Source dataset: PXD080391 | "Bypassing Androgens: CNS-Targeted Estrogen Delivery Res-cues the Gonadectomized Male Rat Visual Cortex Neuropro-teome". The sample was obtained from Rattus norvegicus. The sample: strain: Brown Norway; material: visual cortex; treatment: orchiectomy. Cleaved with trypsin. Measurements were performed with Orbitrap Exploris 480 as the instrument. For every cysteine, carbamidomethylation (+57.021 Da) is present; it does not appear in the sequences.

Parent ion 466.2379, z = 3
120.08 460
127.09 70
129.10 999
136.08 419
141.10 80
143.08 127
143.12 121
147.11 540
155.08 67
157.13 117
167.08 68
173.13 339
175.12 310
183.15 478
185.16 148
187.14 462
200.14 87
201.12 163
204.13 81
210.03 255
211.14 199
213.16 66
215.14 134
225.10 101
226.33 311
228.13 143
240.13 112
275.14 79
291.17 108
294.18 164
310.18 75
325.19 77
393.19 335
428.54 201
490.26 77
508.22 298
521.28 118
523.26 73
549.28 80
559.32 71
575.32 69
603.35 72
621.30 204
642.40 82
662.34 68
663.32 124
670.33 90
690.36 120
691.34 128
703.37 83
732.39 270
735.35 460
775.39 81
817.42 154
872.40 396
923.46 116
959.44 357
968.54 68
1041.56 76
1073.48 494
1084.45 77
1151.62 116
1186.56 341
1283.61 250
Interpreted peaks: 175.12 y1 +R; 393.19 y3 +MS; 508.22 y4 +D; 621.30 y5 +L; 735.35 y6 +N; 872.40 y7 +H; 959.44 y8 +S; 1073.48 y9 +N; 1186.56 y10 +L; 1283.61 y11 +P; 428.54 y11(3+); 211.14 b2 +IP; 183.15 a2; 325.19 PLN internal; 549.28 PLNSH internal; 663.32 PLNSHN internal
Likeliest peptide: IPLNSHNLDMSR, 0.99
Mods: none
Elemental formula: C58H97N19O19S
Explained intensity: 37%
Backbone bonds with an ion: 10 of 11
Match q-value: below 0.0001
Organism: Rattus norvegicus
Residues whose order the peaks leave open: M10-S11